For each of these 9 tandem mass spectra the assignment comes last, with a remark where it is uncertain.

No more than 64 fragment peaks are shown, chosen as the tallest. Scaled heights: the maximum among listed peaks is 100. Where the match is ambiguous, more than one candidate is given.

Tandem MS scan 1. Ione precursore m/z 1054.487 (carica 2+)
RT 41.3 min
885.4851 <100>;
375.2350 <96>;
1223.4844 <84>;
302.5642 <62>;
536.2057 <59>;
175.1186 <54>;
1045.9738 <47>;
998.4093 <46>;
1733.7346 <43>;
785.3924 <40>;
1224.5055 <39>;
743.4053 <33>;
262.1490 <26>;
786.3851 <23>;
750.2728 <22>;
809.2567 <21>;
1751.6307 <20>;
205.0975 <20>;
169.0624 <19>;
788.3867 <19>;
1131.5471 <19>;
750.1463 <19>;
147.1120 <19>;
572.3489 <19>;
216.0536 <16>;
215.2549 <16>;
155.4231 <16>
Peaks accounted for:
- 175.12: y1+ +R
- 262.15: y2+ +S
- 375.24: y3+ +L
- 743.41: y7+
- 885.49: y9+ +AA
- 1131.55: y11+ +MD
- 536.21: b6+
- 1223.48: b12+
- 1733.73: b18+
- 169.06: b2-NH3+
- 1045.97: precursor-NH3++
Best hit: GQVGGDVNVEMDAAPGVDLSR + a sodium ion in place of a proton (+21.982 Da) (site open) (confidence 0.40)

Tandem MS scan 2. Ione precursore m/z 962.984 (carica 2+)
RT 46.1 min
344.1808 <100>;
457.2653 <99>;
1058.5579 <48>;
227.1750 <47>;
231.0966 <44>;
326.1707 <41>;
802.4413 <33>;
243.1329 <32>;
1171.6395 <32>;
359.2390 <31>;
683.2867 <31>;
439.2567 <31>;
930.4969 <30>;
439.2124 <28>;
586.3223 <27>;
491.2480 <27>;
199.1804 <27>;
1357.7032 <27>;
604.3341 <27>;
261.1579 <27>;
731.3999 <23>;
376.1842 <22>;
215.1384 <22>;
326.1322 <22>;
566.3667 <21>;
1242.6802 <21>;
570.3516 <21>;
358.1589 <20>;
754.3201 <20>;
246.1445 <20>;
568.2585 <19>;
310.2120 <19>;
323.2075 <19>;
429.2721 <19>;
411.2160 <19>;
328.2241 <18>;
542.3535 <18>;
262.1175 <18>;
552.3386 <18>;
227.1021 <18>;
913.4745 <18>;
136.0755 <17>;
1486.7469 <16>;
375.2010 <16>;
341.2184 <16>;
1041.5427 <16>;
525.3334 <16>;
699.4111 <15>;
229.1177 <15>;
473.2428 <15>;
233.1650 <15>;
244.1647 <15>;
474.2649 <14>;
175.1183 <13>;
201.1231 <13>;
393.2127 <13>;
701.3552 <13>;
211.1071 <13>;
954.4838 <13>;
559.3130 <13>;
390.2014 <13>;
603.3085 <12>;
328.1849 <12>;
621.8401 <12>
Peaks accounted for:
- 175.12: y1+ +R
- 359.24: y3+ +LA
- 474.26: y4+ +D
- 603.31: y5+ +E
- 731.40: y6+ +K
- 802.44: y7+ +A
- 930.50: y8+ +Q
- 1058.56: y9+ +Q
- 1171.64: y10+ +L
- 586.32: y10++
- 1242.68: y11+ +A
- 621.84: y11++
- 1357.70: y12+ +D
- 1486.75: y13+ +E
- 211.11: b2+ +LN[Ammonia-loss]
- 326.13: b3+ +D
- 439.21: b4+ +L
- 568.26: b5+ +E
- 683.29: b6+ +D
- 754.32: b7+ +A
- 913.47: y8-NH3+
- 358.16: int DLE
Best hit: LN[Ammonia-loss]DLEDALQQAKEDLAR (confidence 0.75)

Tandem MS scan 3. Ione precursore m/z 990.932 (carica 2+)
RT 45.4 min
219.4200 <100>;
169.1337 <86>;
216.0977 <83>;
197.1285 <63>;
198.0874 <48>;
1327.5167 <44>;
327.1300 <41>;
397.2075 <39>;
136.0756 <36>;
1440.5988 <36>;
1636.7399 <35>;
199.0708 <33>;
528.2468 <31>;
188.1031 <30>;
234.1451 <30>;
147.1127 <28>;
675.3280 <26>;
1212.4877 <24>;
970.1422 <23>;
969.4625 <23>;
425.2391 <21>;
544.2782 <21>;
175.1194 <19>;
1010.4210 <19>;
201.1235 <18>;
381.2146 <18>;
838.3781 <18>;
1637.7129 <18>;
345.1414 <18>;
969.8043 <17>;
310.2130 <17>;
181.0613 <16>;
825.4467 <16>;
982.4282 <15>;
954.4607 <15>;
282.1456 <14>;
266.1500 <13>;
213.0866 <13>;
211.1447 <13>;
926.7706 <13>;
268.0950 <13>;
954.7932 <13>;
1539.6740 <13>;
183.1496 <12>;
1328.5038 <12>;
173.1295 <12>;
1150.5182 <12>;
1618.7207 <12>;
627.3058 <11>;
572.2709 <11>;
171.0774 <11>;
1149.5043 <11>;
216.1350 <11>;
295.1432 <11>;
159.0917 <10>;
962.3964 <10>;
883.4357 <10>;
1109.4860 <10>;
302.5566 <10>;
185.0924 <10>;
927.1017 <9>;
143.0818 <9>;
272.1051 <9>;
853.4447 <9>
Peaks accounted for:
- 147.11: y1+ +K
- 234.15: y2+ +S
- 397.21: y3+ +Y
- 528.25: y4+ +M
- 838.38: y6+ +YF
- 982.43: y8+ +GS
- 1212.49: y10+ +S[Formyl]D
- 1327.52: y11+ +D
- 1440.60: y12+ +L
- 1539.67: y13+ +V
- 1636.74: y14+ +P
- 216.10: b2+ +NT
- 345.14: b3+ +E
- 216.14: y2-H2O+
- 1618.72: y14-H2O+
- 198.09: b2-H2O+
- 199.07: b2-NH3+
- 327.13: b3-H2O+
- 188.10: a2+
- 169.13: int PV-CO
- 197.13: int PV
- 310.21: int PVL
- 425.24: int PVLD
- 136.08: Imm-Y
Best hit: NTEPVLDS[Formyl]DGSYFMYSK (confidence 0.50); or NTEPVLDSDGS[Formyl]YFMYSK (confidence 0.40)
Positional isomers that this scan does not fully resolve.

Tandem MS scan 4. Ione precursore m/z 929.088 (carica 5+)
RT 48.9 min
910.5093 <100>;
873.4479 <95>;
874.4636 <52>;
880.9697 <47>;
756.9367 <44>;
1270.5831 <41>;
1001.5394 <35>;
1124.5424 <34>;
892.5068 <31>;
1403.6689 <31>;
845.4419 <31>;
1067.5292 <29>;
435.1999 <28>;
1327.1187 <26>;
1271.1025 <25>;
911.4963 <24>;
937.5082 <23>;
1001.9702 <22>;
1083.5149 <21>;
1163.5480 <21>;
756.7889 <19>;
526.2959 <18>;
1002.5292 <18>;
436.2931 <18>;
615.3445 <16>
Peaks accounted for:
- 435.20: y4+
- 873.45: y8+
- 1001.54: y9+ +K
- 845.44: y15++
- 880.97: y16++ +A
- 937.51: y17++ +L
- 1403.67: b12+
- 1001.97: b17++
Best hit: SAPVDSWDREFLKVDQEMLYEIILAANYLNIKPLLDAGC[Carbamidomethyl]K as its M+3 isotope (confidence 0.45); or SAPVDSWDREFLKVDQ[Deamidated]EMLYEIILAANYLNIKPLLDAGC[Carbamidomethyl]K as its M+2 isotope (confidence 0.10)
Either deamidation, or the instrument picked a heavier isotope.

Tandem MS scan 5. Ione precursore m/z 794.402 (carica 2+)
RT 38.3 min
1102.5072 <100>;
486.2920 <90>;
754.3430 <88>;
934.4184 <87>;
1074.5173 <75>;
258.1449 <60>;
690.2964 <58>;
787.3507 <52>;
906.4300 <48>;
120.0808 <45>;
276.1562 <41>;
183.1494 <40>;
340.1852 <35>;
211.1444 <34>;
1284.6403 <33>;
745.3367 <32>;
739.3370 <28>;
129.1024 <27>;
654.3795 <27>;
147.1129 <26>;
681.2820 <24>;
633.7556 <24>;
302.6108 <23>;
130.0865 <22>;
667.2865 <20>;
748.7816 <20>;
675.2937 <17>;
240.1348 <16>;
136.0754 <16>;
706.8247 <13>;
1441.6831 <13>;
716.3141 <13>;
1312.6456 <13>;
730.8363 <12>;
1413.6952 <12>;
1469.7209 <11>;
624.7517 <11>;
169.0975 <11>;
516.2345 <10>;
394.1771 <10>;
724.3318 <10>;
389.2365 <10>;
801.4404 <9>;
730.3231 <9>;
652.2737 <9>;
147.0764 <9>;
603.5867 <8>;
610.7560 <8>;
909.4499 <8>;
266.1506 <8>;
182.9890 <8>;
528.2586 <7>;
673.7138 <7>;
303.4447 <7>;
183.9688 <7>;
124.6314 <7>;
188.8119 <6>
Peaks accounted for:
- 147.11: y1+ +K
- 276.16: y2+ +E
- 389.24: y3+ +I
- 486.29: y4+ +P
- 654.38: y6+ +PA
- 801.44: y7+ +F
- 716.31: b6+
- 787.35: b7+ +A
- 394.18: b7++
- 934.42: b8+ +F
- 516.23: b9++ +P
- 1102.51: b10+ +A
- 1312.65: b12+ +PI
- 1441.68: b13+ +E
- 129.10: y1-H2O+
- 130.09: y1-NH3+
- 258.14: y2-H2O+
- 1074.52: a10+
- 1413.70: a13+
- 169.10: int PA
- 183.15: int PI-CO
- 211.14: int PI
- 266.15: int PAP
- 340.19: int PIE
- 120.08: Imm-F
Best hit: C[Carbamidomethyl]RVNS[Formyl]AAFPAPIEK (confidence 0.65); or [Formyl]-C[Carbamidomethyl]RVNSAAFPAPIEK (confidence 0.10)
Positional isomers that this scan does not fully resolve.

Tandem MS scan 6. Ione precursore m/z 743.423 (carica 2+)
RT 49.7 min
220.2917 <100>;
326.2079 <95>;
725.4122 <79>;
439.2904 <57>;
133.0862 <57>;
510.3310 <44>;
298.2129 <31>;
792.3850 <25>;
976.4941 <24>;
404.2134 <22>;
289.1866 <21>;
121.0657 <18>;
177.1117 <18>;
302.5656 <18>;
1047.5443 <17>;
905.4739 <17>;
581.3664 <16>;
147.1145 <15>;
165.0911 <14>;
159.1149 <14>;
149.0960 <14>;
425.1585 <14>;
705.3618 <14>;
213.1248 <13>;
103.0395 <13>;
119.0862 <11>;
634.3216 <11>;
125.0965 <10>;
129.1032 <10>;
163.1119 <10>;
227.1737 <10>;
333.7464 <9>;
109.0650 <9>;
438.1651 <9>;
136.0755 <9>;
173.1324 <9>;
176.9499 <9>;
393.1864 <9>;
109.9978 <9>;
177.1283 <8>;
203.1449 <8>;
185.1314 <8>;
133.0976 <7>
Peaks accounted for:
- 147.11: y1+ +K
- 289.19: y3+ +AA
- 404.21: y4+ +D
- 634.32: y6+ +MV
- 705.36: y7+ +A
- 792.39: y8+ +S
- 905.47: y9+ +I
- 976.49: y10+ +A
- 1047.54: y11+ +A
- 213.12: b2+ +[Formyl]-IA
- 326.21: b3+ +I
- 439.29: b4+ +L
- 510.33: b5+ +A
- 581.37: b6+ +A
- 129.10: y1-H2O+
- 185.13: a2+
- 298.21: a3+
- 227.17: int IL
Best hit: [Formyl]-IAILAAISAMVDAAK (confidence 0.90)
Matched intensity: 48%
Protein's organism: Saccharomyces cerevisiae

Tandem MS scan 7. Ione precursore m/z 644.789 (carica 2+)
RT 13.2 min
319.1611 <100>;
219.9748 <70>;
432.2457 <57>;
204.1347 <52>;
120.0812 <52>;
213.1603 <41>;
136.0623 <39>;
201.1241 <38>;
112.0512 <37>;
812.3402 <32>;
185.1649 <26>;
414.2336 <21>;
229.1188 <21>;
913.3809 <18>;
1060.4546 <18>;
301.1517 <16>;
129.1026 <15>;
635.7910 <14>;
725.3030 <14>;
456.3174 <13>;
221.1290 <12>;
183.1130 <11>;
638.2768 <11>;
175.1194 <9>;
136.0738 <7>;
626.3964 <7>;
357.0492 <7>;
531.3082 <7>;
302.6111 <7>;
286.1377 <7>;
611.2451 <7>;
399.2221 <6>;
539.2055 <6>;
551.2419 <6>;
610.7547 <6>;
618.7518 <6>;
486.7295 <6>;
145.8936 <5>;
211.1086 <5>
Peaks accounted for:
- 175.12: y1+ +R
- 551.24: y5+
- 638.28: y6+ +S
- 725.30: y7+ +S
- 812.34: y8+ +S
- 913.38: y9+ +T
- 1060.45: y10+ +F
- 229.12: b2+ +EV
- 211.11: b2-H2O+
- 201.12: a2+
- 120.08: Imm-F
Best hit: EVFTSSSS[Formyl]SSSR (confidence 0.20); or EVFTSSSSS[Formyl]SSR (confidence 0.20); or EVFTSSSSSS[Formyl]SR (confidence 0.20); or EVFTSSSSSSS[Formyl]R (confidence 0.20)
Positional isomers that this scan does not fully resolve.
Protein's organism: Homo sapiens

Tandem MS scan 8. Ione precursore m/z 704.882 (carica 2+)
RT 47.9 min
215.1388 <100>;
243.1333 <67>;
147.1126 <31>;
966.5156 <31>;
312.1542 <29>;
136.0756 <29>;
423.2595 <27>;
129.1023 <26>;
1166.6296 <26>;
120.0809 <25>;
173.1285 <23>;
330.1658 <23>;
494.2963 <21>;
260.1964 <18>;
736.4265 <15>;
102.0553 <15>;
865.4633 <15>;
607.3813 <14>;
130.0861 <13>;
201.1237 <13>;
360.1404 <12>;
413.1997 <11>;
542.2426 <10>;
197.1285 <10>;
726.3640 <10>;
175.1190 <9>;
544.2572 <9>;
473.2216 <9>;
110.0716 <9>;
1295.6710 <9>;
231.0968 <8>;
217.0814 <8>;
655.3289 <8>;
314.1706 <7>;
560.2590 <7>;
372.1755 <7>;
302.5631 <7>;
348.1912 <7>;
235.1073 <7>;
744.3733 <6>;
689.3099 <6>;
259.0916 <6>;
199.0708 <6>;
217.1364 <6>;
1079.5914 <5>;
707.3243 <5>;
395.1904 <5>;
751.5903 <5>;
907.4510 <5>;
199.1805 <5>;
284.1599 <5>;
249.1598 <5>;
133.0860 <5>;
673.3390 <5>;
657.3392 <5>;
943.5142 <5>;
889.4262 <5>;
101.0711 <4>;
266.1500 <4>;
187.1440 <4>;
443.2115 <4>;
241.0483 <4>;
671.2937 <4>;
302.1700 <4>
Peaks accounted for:
- 147.11: y1+ +K
- 260.20: y2+ +L
- 423.26: y3+ +Y
- 494.30: y4+ +A
- 607.38: y5+ +L
- 736.43: y6+ +E
- 865.46: y7+ +E
- 966.52: y8+ +T
- 1079.59: y9+ +L
- 1166.63: y10+ +S
- 1295.67: y11+ +E
- 243.13: b2+ +IE
- 330.17: b3+ +S
- 673.34: b6+ +LTE
- 129.10: y1-H2O+
- 130.09: y1-NH3+
- 312.15: b3-H2O+
- 655.33: b6-H2O+
- 215.14: a2+
- 302.17: a3+
- 173.13: int SL-CO
- 199.07: int ES-H2O
- 201.12: int SL
- 217.08: int ES
- 231.10: int TE
- 235.11: int AY
- 259.09: int EE
- 314.17: int ELA
- 348.19: int LAY
- 360.14: int TEE
- 372.18: int EEL
- 443.21: int EELA
- 473.22: int LTEE
- 102.06: Imm-E
- 136.08: Imm-Y
Best hit: IESLTEELAYLK (confidence 0.99)
Matched intensity: 76%
Protein's organism: Homo sapiens

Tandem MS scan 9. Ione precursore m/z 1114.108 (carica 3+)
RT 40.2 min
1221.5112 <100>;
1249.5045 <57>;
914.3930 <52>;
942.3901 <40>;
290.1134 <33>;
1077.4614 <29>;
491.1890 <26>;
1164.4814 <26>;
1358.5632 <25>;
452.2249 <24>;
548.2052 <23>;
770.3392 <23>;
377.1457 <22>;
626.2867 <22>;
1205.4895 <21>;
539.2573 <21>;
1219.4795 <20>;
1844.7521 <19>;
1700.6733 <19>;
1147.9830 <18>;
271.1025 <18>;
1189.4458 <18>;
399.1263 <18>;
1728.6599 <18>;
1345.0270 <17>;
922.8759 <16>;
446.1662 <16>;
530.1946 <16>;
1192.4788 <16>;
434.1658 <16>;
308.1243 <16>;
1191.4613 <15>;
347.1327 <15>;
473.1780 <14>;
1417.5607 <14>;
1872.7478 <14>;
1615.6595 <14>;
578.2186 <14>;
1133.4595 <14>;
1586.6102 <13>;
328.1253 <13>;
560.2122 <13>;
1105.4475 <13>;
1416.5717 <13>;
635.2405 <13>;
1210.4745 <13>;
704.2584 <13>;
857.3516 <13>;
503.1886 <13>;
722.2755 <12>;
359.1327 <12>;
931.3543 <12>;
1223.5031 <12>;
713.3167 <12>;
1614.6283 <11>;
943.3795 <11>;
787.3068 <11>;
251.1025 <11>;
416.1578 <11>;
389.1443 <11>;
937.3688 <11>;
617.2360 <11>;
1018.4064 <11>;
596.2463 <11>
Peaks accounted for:
- 452.22: y4+
- 539.26: y5+ +S
- 626.29: y6+ +S
- 713.32: y7+ +S
- 770.34: y8+ +G
- 914.39: y10+ +GS
- 1077.46: y11+ +Y
- 1164.48: y12+ +S
- 1221.51: y13+ +G
- 1358.56: y14+ +H
- 1700.67: y20+
- 1844.75: y22+ +GS
- 922.88: y22++
- 1133.46: y27++
- 1219.48: y29++ +GS[Formyl]
- 1416.57: y33++
- 308.12: b3+ +GSY
- 1189.45: b14+
- 1210.47: y29-H2O++
- 290.11: b3-H2O+
- 347.13: b4-H2O+
- 434.17: b5-H2O+
- 491.19: b6-H2O+
- 548.21: b7-H2O+
- 635.24: b8-H2O+
- 722.28: b9-H2O+
- 251.10: int SY
Best hit: GSYGSGGSSYGS[Formyl]GGGSYGSGGGGGGHGSYGSGSSSGGYR (confidence 0.20); or GSYGSGGSS[Formyl]YGSGGGSYGSGGGGGGHGSYGSGSSSGGYR (confidence 0.05)
Positional isomers that this scan does not fully resolve.

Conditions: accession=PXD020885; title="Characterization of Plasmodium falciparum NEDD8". Taxonomy: Saccharomyces cerevisiae. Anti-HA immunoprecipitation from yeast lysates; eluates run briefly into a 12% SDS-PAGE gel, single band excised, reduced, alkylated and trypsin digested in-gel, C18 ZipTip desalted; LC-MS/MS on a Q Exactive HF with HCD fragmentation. The sample: strain: BY4741; material: anti-HA immunoprecipitate of cell lysate; genotype: rub1 deletion expressing HA-tagged yeast Rub1; treatment: anti-HA immunoprecipitation; medium: YPD; extract: in-gel tryptic digest. The protease here was trypsin. Tandem mass spectra were obtained on Q Exactive HF by means of HCD fragmentation.